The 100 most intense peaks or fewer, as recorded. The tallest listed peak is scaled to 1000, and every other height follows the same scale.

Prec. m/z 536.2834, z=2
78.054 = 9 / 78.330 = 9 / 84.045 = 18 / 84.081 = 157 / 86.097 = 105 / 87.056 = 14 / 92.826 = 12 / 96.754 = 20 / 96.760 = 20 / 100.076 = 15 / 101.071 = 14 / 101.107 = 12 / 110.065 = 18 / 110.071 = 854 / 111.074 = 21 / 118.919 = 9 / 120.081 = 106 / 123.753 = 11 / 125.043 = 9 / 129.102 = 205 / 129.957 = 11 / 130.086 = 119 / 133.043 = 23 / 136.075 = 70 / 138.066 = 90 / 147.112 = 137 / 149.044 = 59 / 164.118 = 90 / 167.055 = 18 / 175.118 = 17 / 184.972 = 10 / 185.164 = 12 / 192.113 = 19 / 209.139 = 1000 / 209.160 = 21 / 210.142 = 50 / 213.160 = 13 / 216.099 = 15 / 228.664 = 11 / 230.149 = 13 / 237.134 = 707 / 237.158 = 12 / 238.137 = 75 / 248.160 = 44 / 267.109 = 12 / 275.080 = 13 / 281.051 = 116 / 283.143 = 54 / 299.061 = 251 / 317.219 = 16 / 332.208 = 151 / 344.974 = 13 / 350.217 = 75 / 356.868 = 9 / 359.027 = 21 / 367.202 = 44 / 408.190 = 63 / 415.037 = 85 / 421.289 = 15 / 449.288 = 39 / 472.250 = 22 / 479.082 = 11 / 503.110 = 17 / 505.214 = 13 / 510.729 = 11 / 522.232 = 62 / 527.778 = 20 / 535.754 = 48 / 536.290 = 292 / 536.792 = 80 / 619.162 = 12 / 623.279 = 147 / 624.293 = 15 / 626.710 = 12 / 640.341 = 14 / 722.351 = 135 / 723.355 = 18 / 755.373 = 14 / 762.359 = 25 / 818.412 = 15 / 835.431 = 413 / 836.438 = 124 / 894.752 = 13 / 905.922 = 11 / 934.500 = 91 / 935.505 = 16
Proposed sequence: HVLVTNC(+57.02)TK, 99%
Elemental formula: C45H78N14O14S | Error: -1.9 ppm | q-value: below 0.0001 | Protein match: Cytochrome P450 (TRIADDRAFT_54815, B3RT29) | Position in protein: 102-110 | Observed mass: 1070.552 Da | Order taken from the database: none
Peak annotations: 84.081 = imm K-17; 86.097 = imm L/I; 87.056 = imm N; 101.107 = imm K; 110.071 = imm H; 111.074 = imm H isotope; 129.102 = y1-18; 130.086 = y1-17; 133.043 = imm C(cam); 147.112 = y1; 185.164 = internal VL-28; 209.139 = a2; 210.142 = a2 isotope; 213.160 = internal VL; 216.099 = internal TN; 230.149 = y2-18; 237.134 = b2; 238.137 = b2 isotope; 248.160 = y2; 275.080 = internal NC(+57.02); 332.208 = b3-18; 350.217 = b3; 408.190 = y3; 421.289 = a4; 449.288 = b4; 522.232 = y4; 623.279 = y5; 722.351 = y6; 723.355 = y6 isotope; 818.412 = y7-17; 835.431 = y7; 836.438 = y7 isotope; 934.500 = y8; 935.505 = y8 isotope

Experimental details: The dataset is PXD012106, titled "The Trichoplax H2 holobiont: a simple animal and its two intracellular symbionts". Sample source (organism): Trichoplax sp. H2. Recorded for this sample: material: whole animals. Proteins were cut into peptides with trypsin. Data were collected with HCD fragmentation on Q Exactive.